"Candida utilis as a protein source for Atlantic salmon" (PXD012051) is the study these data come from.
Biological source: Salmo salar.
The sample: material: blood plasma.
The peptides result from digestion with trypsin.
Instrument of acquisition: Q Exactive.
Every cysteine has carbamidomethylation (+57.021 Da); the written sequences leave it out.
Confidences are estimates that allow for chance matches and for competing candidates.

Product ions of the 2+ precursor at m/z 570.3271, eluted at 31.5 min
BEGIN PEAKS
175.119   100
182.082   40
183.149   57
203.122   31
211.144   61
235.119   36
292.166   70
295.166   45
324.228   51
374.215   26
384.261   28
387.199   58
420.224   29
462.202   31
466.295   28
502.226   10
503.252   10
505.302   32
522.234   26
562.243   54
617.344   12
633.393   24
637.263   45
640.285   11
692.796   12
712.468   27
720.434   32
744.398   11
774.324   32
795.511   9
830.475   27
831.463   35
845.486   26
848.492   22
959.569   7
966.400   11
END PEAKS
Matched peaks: 182.082 is y_1, 295.166 is y_2, 505.302 is y_4, 633.393 is y_5, 720.434 is y_6, 848.492 is y_7, 292.166 is b_2, 420.224 is b_3, 845.486 is b_7, 830.475 is y_7-H2O, 831.463 is y_7-NH3, 959.569 is y_8-NH3, 617.344 is b_5-H2O, 324.228 is int(PIL)
Top candidate: YKQSKPILY (confident, 99%)
Modified residues: none; Elemental formula: C55H86N12O14; Monoisotopic mass: 1138.6386 Da; Precursor mass error: +0.9 ppm; Matched intensity: 39%; Backbone bonds with an ion: 6 of 8; Observed mass: 1138.640 Da